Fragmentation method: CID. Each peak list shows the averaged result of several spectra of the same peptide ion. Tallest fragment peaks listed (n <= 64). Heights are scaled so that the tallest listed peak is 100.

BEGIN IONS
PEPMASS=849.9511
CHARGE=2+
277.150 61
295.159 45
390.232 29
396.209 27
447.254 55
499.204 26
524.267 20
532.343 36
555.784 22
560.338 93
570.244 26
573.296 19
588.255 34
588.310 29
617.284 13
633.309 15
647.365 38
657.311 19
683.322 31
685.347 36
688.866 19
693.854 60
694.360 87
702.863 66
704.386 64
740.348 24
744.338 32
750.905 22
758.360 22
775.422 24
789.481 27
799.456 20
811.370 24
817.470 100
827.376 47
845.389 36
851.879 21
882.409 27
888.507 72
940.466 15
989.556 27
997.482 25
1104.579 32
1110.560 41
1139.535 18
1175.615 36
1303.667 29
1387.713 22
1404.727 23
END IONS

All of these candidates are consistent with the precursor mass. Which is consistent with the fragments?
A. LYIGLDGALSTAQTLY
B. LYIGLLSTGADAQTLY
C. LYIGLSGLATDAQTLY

C - LYIGLSGLATDAQTLY.

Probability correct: 0.99
What each peak is: 277.150 b2 | 295.159 y2 | 390.232 b3 | 396.209 y3 | 447.254 b4 | 524.267 y4 | 532.343 a5 | 560.338 b5 | 647.365 b6 | 704.386 b7 | 789.481 a8 | 799.456 b8-H2O | 811.370 y7 | 817.470 b8 | 882.409 y8 | 888.507 b9 | 989.556 b10 | 1104.579 b11 | 1139.535 y11 | 1175.615 b12 | 1303.667 b13 | 1387.713 b14-NH3 | 1404.727 b14